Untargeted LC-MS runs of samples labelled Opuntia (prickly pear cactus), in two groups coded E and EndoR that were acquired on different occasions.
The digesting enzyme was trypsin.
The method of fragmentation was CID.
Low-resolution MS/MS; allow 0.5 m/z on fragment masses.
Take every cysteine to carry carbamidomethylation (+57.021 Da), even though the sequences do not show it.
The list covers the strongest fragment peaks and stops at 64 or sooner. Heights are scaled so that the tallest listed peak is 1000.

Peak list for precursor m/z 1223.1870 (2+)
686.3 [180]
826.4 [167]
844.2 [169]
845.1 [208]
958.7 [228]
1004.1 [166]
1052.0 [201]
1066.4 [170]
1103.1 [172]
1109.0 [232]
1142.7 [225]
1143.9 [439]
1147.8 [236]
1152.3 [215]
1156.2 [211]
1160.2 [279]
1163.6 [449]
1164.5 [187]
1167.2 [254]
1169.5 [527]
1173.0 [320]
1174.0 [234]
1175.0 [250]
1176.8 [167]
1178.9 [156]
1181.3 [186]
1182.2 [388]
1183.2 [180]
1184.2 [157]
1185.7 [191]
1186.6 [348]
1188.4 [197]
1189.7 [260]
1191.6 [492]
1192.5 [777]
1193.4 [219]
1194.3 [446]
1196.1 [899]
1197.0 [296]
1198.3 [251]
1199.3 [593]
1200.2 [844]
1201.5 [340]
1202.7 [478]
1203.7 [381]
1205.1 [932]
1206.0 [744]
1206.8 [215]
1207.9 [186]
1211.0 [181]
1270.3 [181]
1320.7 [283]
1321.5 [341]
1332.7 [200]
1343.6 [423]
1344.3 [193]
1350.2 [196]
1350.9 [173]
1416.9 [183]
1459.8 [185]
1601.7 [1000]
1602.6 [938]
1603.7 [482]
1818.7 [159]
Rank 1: LDSTVLSQPAIYVTSLAAVEVLR (55%)
Measured neutral mass: 2444.359 Da
Annotation: y(15) 1601.7 | y(15) isotope 1602.6 | y(12) 1320.7 | y(6) 686.3 | b(8)-H2O 826.4